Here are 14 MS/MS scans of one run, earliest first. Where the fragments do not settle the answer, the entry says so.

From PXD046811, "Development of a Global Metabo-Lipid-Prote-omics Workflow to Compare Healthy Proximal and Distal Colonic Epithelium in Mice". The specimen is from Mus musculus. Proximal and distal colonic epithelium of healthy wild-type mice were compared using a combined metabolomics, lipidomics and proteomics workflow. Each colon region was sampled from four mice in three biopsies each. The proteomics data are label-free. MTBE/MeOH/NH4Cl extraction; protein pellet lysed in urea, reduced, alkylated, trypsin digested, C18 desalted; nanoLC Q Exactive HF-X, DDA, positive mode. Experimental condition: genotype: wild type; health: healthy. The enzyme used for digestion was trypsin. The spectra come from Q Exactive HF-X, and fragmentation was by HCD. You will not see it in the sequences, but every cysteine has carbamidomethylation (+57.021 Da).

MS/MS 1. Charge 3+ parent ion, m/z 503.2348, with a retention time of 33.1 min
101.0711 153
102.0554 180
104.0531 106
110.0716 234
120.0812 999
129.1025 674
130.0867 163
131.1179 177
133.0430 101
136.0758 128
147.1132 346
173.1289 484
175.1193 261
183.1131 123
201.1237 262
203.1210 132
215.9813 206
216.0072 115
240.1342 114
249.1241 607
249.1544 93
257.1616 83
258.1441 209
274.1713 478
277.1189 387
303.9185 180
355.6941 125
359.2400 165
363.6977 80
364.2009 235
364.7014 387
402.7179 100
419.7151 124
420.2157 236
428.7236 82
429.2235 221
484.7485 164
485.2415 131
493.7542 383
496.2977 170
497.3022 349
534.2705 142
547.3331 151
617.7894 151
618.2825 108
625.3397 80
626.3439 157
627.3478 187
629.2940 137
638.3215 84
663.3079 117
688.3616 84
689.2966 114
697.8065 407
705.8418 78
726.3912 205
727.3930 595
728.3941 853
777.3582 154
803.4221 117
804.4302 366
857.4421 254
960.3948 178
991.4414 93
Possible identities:
1. LCDKDVNECVQK 90%
Mods: only the fixed ones
Mass error: +1.3 ppm
Cleavages seen: 7 of 11
Matched peaks: 101.07 is imm. Q; 102.06 is imm. E; 129.10 is y(1)-H2O+; 130.09 is y(1)-NH3+; 133.04 is imm. C(cam); 147.11 is y(1)+; 257.16 is y(2)-H2O+; 258.14 is y(2)-NH3+; 534.27 is y(4)+; 617.79 is y(10)++; 663.31 is y(5)+; 689.30 is y(11)-NH3++; 697.81 is y(11)++; 777.36 is y(6)+; 991.44 is y(8)+

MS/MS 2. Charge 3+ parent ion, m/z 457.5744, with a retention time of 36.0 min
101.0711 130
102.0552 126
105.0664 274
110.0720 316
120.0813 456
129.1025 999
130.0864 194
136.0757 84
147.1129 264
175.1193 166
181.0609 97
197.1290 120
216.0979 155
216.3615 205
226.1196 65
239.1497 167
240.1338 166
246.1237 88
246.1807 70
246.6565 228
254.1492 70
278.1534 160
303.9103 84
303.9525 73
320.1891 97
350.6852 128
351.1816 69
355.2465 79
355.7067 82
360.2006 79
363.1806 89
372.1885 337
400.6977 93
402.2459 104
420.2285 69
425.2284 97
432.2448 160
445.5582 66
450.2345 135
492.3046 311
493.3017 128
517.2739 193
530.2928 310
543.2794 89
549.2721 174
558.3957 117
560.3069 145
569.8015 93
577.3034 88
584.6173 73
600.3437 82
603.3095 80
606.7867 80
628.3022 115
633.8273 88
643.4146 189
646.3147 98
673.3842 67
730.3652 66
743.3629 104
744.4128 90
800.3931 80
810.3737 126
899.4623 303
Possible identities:
1. SQQKPPQGIEMK 90%
Mods: none
Mass error: -0.7 ppm
Cleavages seen: 5 of 11
Matched peaks: 101.07 is imm. Q; 102.06 is imm. E; 129.10 is y(1)-H2O+; 130.09 is y(1)-NH3+; 147.11 is y(1)+; 216.10 is b(2)+; 278.15 is y(2)+; 450.23 is y(8)++; 569.80 is y(10)-NH3++; 577.30 is y(5)+; 633.83 is y(11)-NH3++; 899.46 is y(8)+

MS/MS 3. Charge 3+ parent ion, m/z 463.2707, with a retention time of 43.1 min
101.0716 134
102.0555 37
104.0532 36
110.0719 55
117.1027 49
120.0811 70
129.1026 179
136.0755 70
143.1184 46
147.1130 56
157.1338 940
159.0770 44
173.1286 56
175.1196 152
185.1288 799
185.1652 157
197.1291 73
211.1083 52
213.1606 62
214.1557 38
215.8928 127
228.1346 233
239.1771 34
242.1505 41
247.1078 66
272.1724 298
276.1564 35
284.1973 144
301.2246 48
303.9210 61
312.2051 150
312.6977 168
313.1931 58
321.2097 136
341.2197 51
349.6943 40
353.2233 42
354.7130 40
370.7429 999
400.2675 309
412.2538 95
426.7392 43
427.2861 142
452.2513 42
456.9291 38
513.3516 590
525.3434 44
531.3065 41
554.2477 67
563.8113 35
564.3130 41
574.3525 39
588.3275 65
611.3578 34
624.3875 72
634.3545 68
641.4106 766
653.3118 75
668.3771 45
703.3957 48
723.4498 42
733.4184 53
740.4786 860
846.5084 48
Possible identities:
1. LVNSQLVTTEKR 90%
Mods: none
Mass error: +5.2 ppm
Cleavages seen: 6 of 11
Matched peaks: 101.07 is imm. Q; 102.06 is imm. E; 175.12 is y(1)+; 185.17 is a(2)+; 213.16 is b(2)+; 531.31 is y(9)++; 588.33 is y(10)++; 634.35 is y(5)+; 733.42 is y(6)+; 846.51 is y(7)+

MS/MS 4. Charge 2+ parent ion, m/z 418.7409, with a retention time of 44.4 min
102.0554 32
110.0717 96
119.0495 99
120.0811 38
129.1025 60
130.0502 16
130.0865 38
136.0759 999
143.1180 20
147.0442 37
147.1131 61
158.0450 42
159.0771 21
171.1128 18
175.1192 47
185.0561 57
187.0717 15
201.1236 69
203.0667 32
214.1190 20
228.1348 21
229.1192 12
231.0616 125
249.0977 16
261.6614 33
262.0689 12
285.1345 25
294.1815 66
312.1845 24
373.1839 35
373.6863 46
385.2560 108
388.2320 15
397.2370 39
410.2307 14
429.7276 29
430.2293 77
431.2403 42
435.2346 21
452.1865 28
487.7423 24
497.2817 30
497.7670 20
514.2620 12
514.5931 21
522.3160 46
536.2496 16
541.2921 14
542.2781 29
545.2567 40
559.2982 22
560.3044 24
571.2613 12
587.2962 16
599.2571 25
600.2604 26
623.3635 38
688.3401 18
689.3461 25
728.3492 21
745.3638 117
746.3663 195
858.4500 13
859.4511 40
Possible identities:
1. EVARHPK 75%
Matched peaks: 102.06 is a(1)+; 110.07 is imm. H; 129.10 is y(1)-H2O+; 130.09 is y(1)-NH3+; 147.11 is y(1)+; 201.12 is a(2)+; 229.12 is b(2)+; 410.23 is precursor-NH3++

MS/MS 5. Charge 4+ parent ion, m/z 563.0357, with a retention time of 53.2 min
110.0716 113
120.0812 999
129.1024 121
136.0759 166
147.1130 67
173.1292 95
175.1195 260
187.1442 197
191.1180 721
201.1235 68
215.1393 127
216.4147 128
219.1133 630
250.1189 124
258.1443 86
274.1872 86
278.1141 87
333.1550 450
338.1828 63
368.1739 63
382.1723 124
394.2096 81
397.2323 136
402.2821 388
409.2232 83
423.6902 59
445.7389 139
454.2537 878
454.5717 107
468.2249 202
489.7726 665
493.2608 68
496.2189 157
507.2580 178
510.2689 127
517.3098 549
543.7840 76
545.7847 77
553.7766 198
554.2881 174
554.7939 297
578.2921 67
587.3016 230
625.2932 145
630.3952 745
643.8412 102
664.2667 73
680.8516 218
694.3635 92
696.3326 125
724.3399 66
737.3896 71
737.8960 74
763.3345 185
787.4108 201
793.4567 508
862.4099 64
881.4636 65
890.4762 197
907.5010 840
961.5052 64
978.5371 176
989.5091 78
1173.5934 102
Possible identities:
1. VPGHEDQVTISGLEPDHKYK 90%
Mods: none
Mass error: +0.6 ppm
Cleavages seen: 7 of 19
Matched peaks: 110.07 is imm. H; 129.10 is y(1)-H2O+; 136.08 is imm. Y; 147.11 is y(1)+; 382.17 is b(7)++; 394.21 is y(6)++; 543.78 is y(9)++; 578.29 is y(10)-H2O++; 587.30 is y(10)++; 643.84 is y(11)++; 694.36 is y(12)++; 763.33 is b(7)+; 787.41 is y(6)+; 862.41 is b(8)+; 1173.59 is y(10)+
Apparently also in the isolation window: FANYIDKVR (2+, m/z 563.31): 175.12 is y(1)+; 219.11 is b(2)+; 274.19 is y(2)+; 333.16 is b(3)+; 402.28 is y(3)+; 496.22 is b(4)+; 517.31 is y(4)+; 630.40 is y(5)+; 793.46 is y(6)+; 907.50 is y(7)+; 978.54 is y(8)+

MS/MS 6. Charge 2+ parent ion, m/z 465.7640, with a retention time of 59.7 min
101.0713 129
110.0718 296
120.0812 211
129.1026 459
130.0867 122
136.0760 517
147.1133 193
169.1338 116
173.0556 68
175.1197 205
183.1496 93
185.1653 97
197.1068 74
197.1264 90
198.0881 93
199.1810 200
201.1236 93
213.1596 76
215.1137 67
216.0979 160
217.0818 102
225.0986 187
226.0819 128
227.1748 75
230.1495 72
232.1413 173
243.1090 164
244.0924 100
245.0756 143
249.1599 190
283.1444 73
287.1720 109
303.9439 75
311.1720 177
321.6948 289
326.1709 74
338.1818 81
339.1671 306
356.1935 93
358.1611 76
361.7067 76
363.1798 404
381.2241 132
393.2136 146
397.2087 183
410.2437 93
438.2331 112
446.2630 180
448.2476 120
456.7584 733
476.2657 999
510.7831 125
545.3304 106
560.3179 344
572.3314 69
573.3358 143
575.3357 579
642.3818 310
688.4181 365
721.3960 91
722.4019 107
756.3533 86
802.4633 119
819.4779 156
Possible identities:
1. QNLVIMGR 99%
Mods: none
Mass error: +1.9 ppm
Cleavages seen: 7 of 7
Matched peaks: 101.07 is a(1)+; 175.12 is y(1)+; 185.17 is internal LV-CO; 213.16 is internal LV; 215.11 is a(2)+; 225.10 is b(2)-H2O+; 226.08 is b(2)-NH3+; 232.14 is y(2)+; 243.11 is b(2)+; 338.18 is b(3)-H2O+; 339.17 is b(3)-NH3+; 356.19 is b(3)+; 363.18 is y(3)+; 438.23 is b(4)-NH3+; 456.76 is precursor-H2O++; 476.27 is y(4)+; 575.34 is y(5)+; 688.42 is y(6)+; 802.46 is y(7)+

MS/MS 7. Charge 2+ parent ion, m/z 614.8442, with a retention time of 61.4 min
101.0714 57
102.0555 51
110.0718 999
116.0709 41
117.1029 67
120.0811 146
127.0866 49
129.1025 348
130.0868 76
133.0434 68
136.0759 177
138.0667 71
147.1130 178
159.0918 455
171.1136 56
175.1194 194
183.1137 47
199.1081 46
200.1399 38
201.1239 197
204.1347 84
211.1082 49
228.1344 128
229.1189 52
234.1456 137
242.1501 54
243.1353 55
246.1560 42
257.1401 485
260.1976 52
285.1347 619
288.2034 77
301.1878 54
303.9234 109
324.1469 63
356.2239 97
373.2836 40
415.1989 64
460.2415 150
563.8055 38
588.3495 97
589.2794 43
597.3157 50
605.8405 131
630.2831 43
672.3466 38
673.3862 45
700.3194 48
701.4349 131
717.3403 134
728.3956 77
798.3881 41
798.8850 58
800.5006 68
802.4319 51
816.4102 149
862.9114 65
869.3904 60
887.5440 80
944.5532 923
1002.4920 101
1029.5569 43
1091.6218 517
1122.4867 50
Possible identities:
1. HFGSVIAQTIR 99%
Mods: none
Mass error: +1.2 ppm
Cleavages seen: 7 of 10
Matched peaks: 101.07 is imm. Q; 110.07 is imm. H; 120.08 is imm. F; 175.12 is y(1)+; 257.14 is a(2)+; 285.13 is b(2)+; 288.20 is y(2)+; 324.15 is b(3)-H2O+; 588.35 is y(5)+; 605.84 is precursor-H2O++; 701.43 is y(6)+; 800.50 is y(7)+; 944.55 is y(9)+; 1091.62 is y(10)+
Apparently also in the isolation window: DIWVQEPESK (2+, m/z 615.81): 147.11 is y(1)+; 229.12 is b(2)+; 234.15 is y(2)+; 415.20 is b(3)+; 460.24 is y(4)+; 717.34 is y(6)+; 816.41 is y(7)+; 1002.49 is y(8)+

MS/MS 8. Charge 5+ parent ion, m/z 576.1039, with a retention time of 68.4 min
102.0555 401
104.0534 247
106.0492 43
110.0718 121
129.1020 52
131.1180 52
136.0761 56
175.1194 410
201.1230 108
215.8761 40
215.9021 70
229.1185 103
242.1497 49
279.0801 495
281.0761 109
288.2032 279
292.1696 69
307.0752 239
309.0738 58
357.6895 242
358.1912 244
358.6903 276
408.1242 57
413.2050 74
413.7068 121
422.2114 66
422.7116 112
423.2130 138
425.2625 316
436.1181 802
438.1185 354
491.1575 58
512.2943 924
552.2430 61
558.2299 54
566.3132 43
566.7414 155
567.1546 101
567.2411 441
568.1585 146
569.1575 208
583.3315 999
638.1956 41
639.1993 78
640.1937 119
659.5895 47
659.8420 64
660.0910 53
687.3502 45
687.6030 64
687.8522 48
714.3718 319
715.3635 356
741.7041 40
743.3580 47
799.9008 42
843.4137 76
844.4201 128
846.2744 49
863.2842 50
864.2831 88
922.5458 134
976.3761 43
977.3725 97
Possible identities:
1. LQGLNKPVYHQLSDCGDHVVIINTR 60%
Matched peaks: 110.07 is imm. H; 136.08 is imm. Y; 175.12 is y(1)+; 242.15 is b(2)+; 741.70 is y(19)+++; 743.36 is y(13)++; 799.90 is y(14)++

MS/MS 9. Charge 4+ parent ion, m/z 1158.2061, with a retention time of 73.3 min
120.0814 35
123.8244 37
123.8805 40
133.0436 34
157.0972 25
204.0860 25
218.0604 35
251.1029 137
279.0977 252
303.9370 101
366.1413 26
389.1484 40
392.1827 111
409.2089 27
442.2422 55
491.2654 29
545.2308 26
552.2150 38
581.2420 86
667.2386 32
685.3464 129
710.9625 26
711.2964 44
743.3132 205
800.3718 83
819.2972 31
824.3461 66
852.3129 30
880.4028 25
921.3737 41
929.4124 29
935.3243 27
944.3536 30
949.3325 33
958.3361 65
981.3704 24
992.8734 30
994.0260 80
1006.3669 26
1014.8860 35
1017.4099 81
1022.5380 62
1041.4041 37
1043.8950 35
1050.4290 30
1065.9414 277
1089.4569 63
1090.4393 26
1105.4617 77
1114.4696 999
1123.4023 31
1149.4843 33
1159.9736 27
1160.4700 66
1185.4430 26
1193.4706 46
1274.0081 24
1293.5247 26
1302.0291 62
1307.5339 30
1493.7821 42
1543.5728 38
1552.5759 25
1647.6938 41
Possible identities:
1. DYLCDGQEDCRDGSDELGCASPPPCEPNEFACENGHCALK 90%
Mods: only the fixed ones
Mass error: -0.5 ppm
Cleavages seen: 11 of 39
Matched peaks: 120.08 is imm. F; 133.04 is imm. C(cam); 251.10 is a(2)+; 279.10 is b(2)+; 389.15 is internal LCD; 392.18 is b(3)+; 491.27 is y(4)+; 552.22 is b(4)+; 581.24 is internal PPPCE; 667.24 is b(5)+; 685.35 is y(6)+; 852.31 is b(7)+; 949.33 is b(16)-H2O++; 958.34 is b(16)++; 981.37 is b(8)+; 1006.37 is b(17)-NH3++; 1014.89 is b(17)++; 1105.46 is y(19)-NH3++; 1123.40 is b(19)++

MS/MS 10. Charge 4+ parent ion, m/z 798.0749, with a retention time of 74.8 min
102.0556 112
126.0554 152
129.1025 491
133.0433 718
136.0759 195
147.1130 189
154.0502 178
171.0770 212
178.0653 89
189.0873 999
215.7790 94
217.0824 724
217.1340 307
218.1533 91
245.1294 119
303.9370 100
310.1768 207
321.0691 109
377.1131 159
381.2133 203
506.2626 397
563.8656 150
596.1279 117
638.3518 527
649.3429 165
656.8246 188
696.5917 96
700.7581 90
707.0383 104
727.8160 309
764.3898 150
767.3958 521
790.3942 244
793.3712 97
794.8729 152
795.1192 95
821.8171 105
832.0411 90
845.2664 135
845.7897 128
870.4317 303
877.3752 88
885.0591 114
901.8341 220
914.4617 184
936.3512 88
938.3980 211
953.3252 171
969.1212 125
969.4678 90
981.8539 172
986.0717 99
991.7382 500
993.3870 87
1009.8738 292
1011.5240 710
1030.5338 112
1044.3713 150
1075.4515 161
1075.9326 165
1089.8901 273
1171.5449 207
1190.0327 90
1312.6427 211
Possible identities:
1. SECCCDGGRGWGPHCEICPFEGTVAYK 99%
Mods: only the fixed ones
Mass error: +1.2 ppm
Cleavages seen: 13 of 26
Matched peaks: 102.06 is imm. E; 129.10 is y(1)-H2O+; 133.04 is imm. C(cam); 136.08 is imm. Y; 147.11 is y(1)+; 189.09 is a(2)+; 217.08 is b(2)+; 217.13 is internal PF-CO; 245.13 is internal PF; 310.18 is y(2)+; 321.07 is internal CC; 377.11 is b(3)+; 381.21 is y(3)+; 506.26 is y(9)++; 596.13 is internal CCCD; 638.35 is y(6)+; 767.40 is y(7)+; 793.37 is y(21)+++; 885.06 is y(23)+++; 914.46 is y(8)+; 938.40 is y(24)+++; 953.33 is b(16)++; 991.74 is y(25)+++; 1009.87 is b(17)++; 1011.52 is y(9)+; 1089.89 is b(18)++; 1171.54 is y(10)+

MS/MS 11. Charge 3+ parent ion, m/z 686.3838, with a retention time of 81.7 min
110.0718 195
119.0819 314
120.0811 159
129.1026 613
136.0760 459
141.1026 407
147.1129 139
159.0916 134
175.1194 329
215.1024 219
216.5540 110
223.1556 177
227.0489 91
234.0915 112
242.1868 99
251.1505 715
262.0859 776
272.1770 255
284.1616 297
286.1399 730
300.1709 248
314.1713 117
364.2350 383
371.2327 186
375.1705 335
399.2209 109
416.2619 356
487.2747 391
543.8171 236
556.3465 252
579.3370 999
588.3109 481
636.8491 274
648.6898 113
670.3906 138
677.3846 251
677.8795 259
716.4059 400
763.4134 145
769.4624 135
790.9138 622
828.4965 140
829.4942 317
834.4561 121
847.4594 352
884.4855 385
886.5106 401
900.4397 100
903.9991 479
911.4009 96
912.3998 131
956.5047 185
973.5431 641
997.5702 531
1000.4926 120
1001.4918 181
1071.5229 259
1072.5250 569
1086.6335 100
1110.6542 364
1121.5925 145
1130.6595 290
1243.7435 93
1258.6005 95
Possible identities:
1. LHLLPCDVLVSRPAPVDR 90%
Mods: only the fixed ones
Mass error: +2.1 ppm
Cleavages seen: 5 of 17
Matched peaks: 110.07 is imm. H; 175.12 is y(1)+; 223.16 is a(2)+; 251.15 is b(2)+; 364.24 is b(3)+; 648.69 is y(17)+++; 790.91 is y(14)++; 847.46 is y(15)++; 904.00 is y(16)++
Apparently also in the isolation window: TCILDVNPQALK (2+, m/z 686.37): 147.11 is y(1)+; 262.09 is b(2)+; 375.17 is b(3)+; 556.35 is y(5)+; 670.39 is y(6)+; 769.46 is y(7)+; 884.49 is y(8)+; 997.57 is y(9)+; 1110.65 is y(10)+

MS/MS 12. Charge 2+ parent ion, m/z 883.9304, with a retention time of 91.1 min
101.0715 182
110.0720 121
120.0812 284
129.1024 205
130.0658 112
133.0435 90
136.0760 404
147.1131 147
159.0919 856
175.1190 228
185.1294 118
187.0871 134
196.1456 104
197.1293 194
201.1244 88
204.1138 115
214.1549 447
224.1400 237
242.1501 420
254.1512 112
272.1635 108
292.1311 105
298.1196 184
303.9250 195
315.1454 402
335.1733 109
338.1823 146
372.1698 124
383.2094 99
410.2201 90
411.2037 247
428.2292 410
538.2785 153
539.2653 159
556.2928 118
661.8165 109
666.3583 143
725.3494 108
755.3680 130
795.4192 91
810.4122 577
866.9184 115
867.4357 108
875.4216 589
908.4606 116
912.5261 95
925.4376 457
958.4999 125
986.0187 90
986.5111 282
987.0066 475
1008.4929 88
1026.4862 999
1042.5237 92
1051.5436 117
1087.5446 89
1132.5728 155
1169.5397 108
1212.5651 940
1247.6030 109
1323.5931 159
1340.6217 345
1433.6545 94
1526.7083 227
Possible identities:
1. AWNLICDVSREEFK 90%
Mods: only the fixed ones
Mass error: +0.3 ppm
Cleavages seen: 4 of 13
Matched peaks: 120.08 is imm. F; 129.10 is y(1)-H2O+; 133.04 is imm. C(cam); 147.11 is y(1)+; 159.09 is imm. W; 372.17 is b(3)+; 755.37 is y(12)++; 875.42 is precursor-NH3++; 1169.54 is y(9)+

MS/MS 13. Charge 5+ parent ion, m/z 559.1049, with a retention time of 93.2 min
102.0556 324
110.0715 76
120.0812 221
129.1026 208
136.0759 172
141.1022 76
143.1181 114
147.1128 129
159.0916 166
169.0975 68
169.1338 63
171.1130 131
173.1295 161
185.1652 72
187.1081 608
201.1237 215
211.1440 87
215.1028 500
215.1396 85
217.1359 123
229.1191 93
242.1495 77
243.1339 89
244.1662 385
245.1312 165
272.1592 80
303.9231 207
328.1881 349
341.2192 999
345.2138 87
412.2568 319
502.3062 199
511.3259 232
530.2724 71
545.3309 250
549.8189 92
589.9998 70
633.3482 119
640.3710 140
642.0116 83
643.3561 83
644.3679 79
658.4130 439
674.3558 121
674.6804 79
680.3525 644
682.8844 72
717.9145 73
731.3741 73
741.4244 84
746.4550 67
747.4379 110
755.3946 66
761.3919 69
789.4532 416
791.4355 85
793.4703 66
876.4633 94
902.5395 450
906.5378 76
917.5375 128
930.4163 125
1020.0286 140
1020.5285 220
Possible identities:
1. CKAAVLWELHKPFTIEDIEVAPPK 90%
Mods: only the fixed ones
Mass error: +3.7 ppm
Cleavages seen: 10 of 23
Matched peaks: 102.06 is imm. E; 110.07 is imm. H; 120.08 is imm. F; 129.10 is y(1)-H2O+; 147.11 is y(1)+; 159.09 is imm. W; 171.11 is y(3)++; 242.15 is internal AAV; 244.17 is y(2)+; 341.22 is y(3)+; 412.26 is y(4)+; 511.33 is y(5)+; 530.27 is b(5)+; 640.37 is y(6)+; 642.01 is b(16)+++; 643.36 is b(6)+; 680.35 is b(17)+++; 1020.03 is b(17)++; 1020.53 is b(17)++ isotope
Apparently also in the isolation window: DVLMISLTPK (2+, m/z 558.82): 215.10 is b(2)+; 328.19 is b(3)+; 345.21 is y(3)+; 545.33 is y(5)+; 658.41 is y(6)+; 789.45 is y(7)+; 902.54 is y(8)+

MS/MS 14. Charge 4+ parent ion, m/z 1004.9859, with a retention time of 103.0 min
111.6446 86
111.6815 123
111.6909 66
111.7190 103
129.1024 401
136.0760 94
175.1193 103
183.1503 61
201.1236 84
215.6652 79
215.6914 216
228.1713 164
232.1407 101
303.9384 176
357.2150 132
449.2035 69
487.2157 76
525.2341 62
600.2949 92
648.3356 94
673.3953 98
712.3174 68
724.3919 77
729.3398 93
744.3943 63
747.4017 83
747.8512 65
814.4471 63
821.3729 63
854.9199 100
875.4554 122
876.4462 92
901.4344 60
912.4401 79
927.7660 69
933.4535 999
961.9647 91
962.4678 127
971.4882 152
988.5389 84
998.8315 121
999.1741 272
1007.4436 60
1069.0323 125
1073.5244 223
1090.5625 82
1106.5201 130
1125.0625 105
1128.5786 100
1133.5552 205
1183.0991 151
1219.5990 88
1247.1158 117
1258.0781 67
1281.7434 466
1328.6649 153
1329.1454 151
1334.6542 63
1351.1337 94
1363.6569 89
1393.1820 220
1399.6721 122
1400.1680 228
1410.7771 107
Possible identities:
1. LDGSEVGYWVLPPSQDQPLVEANHLLHESDTDKDGR 90%
Mods: none
Mass error: -1.1 ppm
Cleavages seen: 9 of 35
Matched peaks: 136.08 is imm. Y; 175.12 is y(1)+; 201.12 is a(2)+; 232.14 is y(2)+; 449.20 is internal EVGY; 525.23 is internal PPSQD; 821.37 is b(8)+; 933.45 is y(25)+++; 999.17 is b(27)+++; 1007.44 is b(9)+; 1073.52 is y(19)++; 1106.52 is b(10)+; 1219.60 is b(11)+; 1351.13 is y(24)++; 1399.67 is y(25)++; 1400.17 is y(25)++ isotope
Apparently also in the isolation window: VKEYQVETIVDTLCTNMLSDKEQLR (3+, m/z 1004.84): 228.17 is b(2)+; 357.22 is b(3)+; 648.34 is b(5)+; 673.40 is y(5)+; 747.40 is b(6)+; 875.46 is y(7)+; 876.45 is b(7)+; 988.54 is y(8)+